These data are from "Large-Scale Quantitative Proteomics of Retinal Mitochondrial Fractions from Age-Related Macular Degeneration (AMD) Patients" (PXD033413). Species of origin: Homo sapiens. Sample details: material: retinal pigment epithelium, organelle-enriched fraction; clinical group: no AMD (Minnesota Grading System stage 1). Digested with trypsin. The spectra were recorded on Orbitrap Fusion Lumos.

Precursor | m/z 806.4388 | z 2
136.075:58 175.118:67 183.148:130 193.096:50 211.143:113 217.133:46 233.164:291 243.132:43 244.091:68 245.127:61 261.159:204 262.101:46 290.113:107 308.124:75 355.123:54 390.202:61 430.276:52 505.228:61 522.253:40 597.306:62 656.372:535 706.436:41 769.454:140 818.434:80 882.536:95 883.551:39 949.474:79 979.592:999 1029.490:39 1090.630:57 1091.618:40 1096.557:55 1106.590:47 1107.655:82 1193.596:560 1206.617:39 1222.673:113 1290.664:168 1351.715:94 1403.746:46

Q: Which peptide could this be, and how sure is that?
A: {"FLEDQPIIPELAAR": "99%"}

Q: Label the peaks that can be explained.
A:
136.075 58 ?
175.118 67 y1
183.148 130 PI-CO internal
193.096 50 ?
211.143 113 PI internal
217.133 46 ?
233.164 291 a2
243.132 43 LE internal
244.091 68 DQ internal
245.127 61 ?
261.159 204 b2
262.101 46 ?
290.113 107 ?
308.124 75 ?
355.123 54 ?
390.202 61 b3
430.276 52 y4
505.228 61 b4
522.253 40 ?
597.306 62 ?
656.372 535 y6
706.436 41 ?
769.454 140 y7
818.434 80 ?
882.536 95 y8
883.551 39 ?
949.474 79 ?
979.592 999 y9
1029.490 39 ?
1090.630 57 y10-NH3
1091.618 40 ?
1096.557 55 ?
1106.590 47 ?
1107.655 82 y10
1193.596 560 ?
1206.617 39 ?
1222.673 113 y11
1290.664 168 ?
1351.715 94 y12
1403.746 46 ?
Probable second peptide in the scan: GYSIPFMGSDVSVVR, charge 2, m/z 807.40; its peaks: b3 308.124, y8 818.434, y9 949.474, y11 1193.596